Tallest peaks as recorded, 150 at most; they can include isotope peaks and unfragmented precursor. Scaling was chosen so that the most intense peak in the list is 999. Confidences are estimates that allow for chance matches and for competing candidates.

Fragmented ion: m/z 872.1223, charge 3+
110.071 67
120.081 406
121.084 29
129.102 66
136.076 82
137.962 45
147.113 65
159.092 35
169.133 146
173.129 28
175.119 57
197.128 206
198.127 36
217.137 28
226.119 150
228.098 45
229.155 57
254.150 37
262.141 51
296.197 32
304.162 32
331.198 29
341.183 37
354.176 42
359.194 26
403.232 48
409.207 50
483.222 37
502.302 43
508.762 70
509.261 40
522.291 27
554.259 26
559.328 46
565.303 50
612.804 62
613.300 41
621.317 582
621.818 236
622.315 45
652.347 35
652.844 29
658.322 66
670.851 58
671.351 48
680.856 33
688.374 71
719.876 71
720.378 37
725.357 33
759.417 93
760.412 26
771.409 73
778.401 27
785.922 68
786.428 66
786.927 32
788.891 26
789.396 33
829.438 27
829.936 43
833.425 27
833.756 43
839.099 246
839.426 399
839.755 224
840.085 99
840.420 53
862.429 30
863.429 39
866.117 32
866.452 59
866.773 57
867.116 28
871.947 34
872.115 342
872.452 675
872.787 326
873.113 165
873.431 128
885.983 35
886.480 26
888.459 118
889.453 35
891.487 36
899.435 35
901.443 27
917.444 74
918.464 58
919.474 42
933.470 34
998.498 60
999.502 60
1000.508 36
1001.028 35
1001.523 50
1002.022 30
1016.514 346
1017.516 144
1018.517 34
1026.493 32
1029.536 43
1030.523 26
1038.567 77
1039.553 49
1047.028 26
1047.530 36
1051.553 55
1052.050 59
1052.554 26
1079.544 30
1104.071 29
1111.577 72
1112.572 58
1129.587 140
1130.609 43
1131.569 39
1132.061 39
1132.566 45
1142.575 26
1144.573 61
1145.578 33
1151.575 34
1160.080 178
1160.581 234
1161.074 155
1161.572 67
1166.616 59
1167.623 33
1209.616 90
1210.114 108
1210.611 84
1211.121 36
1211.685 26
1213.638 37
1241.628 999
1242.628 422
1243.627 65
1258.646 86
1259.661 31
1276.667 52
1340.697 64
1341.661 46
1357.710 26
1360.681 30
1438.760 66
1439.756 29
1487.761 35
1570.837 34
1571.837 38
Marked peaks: y1 +K (147.11), y2 +D (262.14), y3 +F (409.21), y4 +L (522.29), y6 +QQ (778.40), y7 +L (891.49), y8 +F (1038.57), y9 +Q (1166.62), y10^2 +H (652.35), y11 +G (1360.68), y11^2 (680.86), y13 +PL (1570.84), y13^2 (785.92), y14^2 +S (829.44), y15^2 +L (885.98), y17^2 +TE (1001.03), y18^2 +T (1051.55), y19^2 +C(+57.02) (1131.57), y20^2 +G (1160.08), y21^2 +V (1209.62), y22^3 +P (839.10), b2 +VP (197.13), b3 +V (296.20), b15^2 (788.89), b16^2 +F (862.43), b19^2 +LQQ (1047.03), y1-H2O (129.10), y20-NH3^2 (1151.58), b10-H2O (1026.49), a2 (169.13), precursor-H2O^3 (866.12), precursor-NH3^3 (866.45), precursor^3 (872.12), int(PVG) (254.15), H immonium (110.07), F immonium (120.08), F immonium 13C (121.08), y10^2 13C (652.84), y13^2 13C (786.43), y13^2 13C2 (786.93), b15^2 13C (789.40), y14^2 13C (829.94), y22^3 13C (839.43), y22^3 13C2 (839.76), y22^3 13C3 (840.09), precursor^3 13C (872.45), precursor^3 13C2 (872.79), y15^2 13C (886.48), y17^2 13C (1001.52), y17^2 13C2 (1002.02), b19^2 13C (1047.53), y18^2 13C (1052.05), y18^2 13C2 (1052.55), y19^2 13C (1132.06), y19^2 13C2 (1132.57), y20^2 13C (1160.58), y20^2 13C2 (1161.07), y20^2 13C3 (1161.57), y9 13C (1167.62), y21^2 13C (1210.11), y21^2 13C2 (1210.61), y21^2 13C3 (1211.12), y13 13C (1571.84)
Rank 1: VPVGC(+57.02)TTELSPLGHQFLQQLFDK [strong, 90%]
Precursor mass error: +7.2 ppm; Intensity explained: 46%; Bonds covered: 19 of 22; Order taken from the database: T7-E8, P11-L12

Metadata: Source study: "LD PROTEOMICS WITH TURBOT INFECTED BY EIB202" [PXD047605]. The origin of the sample is Scophthalmus maximus. Conditions of this sample: material: liver lipid droplets; time: 48 hours post-injection; treatment: PBS injection (control). The proteins were cleaved with trypsin. Acquired on Q Exactive HF with HCD.